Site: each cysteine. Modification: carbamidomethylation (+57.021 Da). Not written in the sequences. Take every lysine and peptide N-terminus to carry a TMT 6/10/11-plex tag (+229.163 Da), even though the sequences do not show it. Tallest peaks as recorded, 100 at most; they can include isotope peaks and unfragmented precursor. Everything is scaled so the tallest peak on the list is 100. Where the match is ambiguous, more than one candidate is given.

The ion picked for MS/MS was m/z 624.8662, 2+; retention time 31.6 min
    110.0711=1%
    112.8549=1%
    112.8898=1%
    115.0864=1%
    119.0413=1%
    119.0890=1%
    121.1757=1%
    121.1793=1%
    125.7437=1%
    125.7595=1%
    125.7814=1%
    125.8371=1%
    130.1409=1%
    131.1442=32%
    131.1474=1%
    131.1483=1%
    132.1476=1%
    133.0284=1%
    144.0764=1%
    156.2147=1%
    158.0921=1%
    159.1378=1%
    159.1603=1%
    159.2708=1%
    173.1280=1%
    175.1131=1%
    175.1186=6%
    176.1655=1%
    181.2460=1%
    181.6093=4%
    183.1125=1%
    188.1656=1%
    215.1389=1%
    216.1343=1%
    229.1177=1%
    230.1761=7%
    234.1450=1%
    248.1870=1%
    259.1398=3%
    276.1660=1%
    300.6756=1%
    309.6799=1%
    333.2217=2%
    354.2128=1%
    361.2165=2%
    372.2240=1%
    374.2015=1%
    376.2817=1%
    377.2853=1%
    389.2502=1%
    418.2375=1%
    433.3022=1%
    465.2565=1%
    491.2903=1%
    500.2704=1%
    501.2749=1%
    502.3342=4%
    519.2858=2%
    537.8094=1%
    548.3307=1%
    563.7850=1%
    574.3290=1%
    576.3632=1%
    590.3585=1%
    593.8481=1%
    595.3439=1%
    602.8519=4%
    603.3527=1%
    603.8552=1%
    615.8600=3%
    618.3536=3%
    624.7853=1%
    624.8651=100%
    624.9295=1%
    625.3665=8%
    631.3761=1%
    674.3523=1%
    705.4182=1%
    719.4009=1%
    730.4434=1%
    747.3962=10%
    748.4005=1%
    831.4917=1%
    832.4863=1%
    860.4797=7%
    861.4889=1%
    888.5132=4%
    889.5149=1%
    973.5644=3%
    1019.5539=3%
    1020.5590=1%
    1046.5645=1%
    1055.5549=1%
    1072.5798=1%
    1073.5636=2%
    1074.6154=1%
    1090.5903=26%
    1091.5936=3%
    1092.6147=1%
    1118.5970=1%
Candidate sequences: {"MGTVELLTR": 0.99}
PTMs: only the fixed ones | Organism: Escherichia coli | Precursor neutral mass: 1247.718 Da
Ion assignments:
624.8651,prec(2+)
131.1442,reporter
747.3962,b5
625.3665,prec(2+) 13C
860.4797,b6
175.1186,y1
888.5132,y8
502.3342,y4
973.5644,b7
615.8600,prec-H2O(2+)
259.1398,y2-NH3
618.3536,b4
519.2858,b3
361.2165,b1
333.2217,a1
719.4009,a5
590.3585,a4
158.0921,y1-NH3
276.1660,y2
418.2375,b2
832.4863,a6
730.4434,y6
372.2240,y3-NH3
631.3761,y5
831.4917,y7
131.1483,reporter
748.4005,b5 13C
389.2502,y3
491.2903,a3
215.1389,int LT
1074.6154,b8
130.1409,reporter
131.1474,reporter
132.1476,reporter 13C
861.4889,b6 13C
889.5149,y8 13C
501.2749,b3-H2O
229.1177,int VE

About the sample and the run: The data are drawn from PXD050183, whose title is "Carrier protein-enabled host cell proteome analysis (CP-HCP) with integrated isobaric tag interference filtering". The sample was prepared from Escherichia coli. Recorded for this sample: strain: DH5-alpha; material: cell lysate digest; medium: LB broth. The peptides come from proteins digested with trypsin. Instrument: Orbitrap Fusion, HCD.